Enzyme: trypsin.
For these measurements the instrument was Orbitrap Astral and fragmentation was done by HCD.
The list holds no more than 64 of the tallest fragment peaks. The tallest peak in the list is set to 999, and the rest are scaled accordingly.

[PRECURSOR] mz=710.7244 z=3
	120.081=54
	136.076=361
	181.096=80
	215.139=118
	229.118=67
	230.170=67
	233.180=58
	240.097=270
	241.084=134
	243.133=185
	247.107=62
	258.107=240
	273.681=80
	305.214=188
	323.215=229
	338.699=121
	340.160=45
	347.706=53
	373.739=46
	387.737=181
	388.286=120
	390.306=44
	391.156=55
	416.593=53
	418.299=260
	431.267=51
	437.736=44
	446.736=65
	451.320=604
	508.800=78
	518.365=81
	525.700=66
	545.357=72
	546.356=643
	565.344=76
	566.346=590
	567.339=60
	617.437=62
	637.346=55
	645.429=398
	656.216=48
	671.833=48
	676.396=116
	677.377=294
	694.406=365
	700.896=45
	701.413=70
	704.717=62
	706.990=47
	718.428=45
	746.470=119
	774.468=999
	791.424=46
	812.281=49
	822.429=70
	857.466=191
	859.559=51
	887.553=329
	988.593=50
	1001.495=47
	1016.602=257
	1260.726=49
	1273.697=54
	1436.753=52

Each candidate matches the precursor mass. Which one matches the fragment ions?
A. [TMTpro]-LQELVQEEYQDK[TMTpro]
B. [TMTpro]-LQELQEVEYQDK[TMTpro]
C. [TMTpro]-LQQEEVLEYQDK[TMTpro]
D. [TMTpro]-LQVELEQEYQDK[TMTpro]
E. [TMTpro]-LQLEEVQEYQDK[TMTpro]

Best fit: D
How many b and y ions does each candidate match? 11 for A, 10 for B, 9 for C, 13 for D and 11 for E.

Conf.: firm, 99%
Peak annotations: 136.076 is Imm-Y; 215.139 is internal EL-CO; 229.118 is internal VE; 240.097 is internal EQ-H2O; 243.133 is internal EL; 258.107 is internal EQ; 305.214 is tag ion; 338.699 is y(3)-H2O++; 347.706 is y(3)++; 390.306 is a(1); 418.299 is b(1); 451.320 is y(1); 518.365 is a(2); 546.356 is b(2); 566.346 is y(2); 617.437 is a(3); 645.429 is b(3); 676.396 is y(3)-H2O; 677.377 is y(3)-NH3; 694.406 is y(3); 704.717 is precursor-H2O+++; 746.470 is a(4); 774.468 is b(4); 857.466 is y(4); 859.559 is a(5); 887.553 is b(5); 1016.602 is b(6); 1273.697 is b(8); 1436.753 is b(9)